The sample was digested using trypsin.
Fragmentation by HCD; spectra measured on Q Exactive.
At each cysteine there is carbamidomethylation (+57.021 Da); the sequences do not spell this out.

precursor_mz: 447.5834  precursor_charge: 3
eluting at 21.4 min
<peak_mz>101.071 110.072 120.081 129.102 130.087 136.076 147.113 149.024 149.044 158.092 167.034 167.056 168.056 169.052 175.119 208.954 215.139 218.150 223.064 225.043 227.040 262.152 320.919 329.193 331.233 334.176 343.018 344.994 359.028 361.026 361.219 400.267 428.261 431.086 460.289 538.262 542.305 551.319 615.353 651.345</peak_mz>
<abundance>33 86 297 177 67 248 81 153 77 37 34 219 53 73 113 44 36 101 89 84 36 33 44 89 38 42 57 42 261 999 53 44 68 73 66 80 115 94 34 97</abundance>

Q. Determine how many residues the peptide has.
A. 12 residues long.

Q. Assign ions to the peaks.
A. 147.113 (y_1), 218.150 (y_2), 331.233 (y_3), 551.319 (y_5), 329.193 (b_3), 428.261 (b_4), 542.305 (b_5), 129.102 (y_1-H2O), 130.087 (y_1-NH3), 400.267 (a_4), 334.176 (int. GYI), 120.081 (imm(F)), 136.076 (imm(Y))

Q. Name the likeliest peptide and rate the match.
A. RATVNTFGYIAK [99%]

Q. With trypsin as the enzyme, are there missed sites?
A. 1, on the C-terminal side of R1.

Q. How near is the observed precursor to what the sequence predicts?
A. The calculated value is m/z 447.5822, and the resulting error is +2.6 ppm.